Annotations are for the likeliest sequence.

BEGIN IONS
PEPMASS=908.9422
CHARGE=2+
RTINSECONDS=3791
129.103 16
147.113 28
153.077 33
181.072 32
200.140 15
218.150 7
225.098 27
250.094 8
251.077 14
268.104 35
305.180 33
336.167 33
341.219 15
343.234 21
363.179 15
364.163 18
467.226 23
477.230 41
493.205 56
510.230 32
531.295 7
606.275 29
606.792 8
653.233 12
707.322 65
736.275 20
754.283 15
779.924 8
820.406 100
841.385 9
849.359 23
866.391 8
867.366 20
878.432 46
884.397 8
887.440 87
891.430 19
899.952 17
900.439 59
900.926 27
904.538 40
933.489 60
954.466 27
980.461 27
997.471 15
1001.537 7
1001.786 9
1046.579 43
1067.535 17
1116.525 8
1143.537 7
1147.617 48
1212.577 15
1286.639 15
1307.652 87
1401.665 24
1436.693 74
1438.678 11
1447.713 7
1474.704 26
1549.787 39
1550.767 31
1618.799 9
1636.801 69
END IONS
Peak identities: 147.11 -> y1, 218.15 -> y2, 305.18 -> y3, 477.23 -> y5, 606.28 -> y6, 707.32 -> y7, 820.41 -> y8, 933.49 -> y9, 1046.58 -> y10, 1147.62 -> y11, 1307.65 -> y12, 1436.69 -> y13, 1549.79 -> y14, 1636.80 -> y15, 181.07 -> b1, 268.10 -> b2, 510.23 -> b4, 884.40 -> b7, 997.47 -> b8, 129.10 -> y1-H2O, 200.14 -> y2-H2O, 1618.80 -> y15-H2O, 250.09 -> b2-H2O, 363.18 -> b3-H2O, 866.39 -> b7-H2O, 153.08 -> a1, 900.44 -> prec-NH3++
Sequences that fit:
1. [+43.0058]-HSLEC[+57.0215]TLILTEGDSAK - firm, 99%
PTMs: carbamylation on the N-terminus and carbamidomethylation on C5
Bond coverage: 14 of 15
Residues the ladder does not order: G12-D13

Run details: Taxonomy: Homo sapiens. Sample details: strain: U2OS; treatment: untreated; time: 0 h; extract: His10-SUMO-2 conjugate purification (denaturing). Digestion was done with trypsin. Dissociation method: HCD.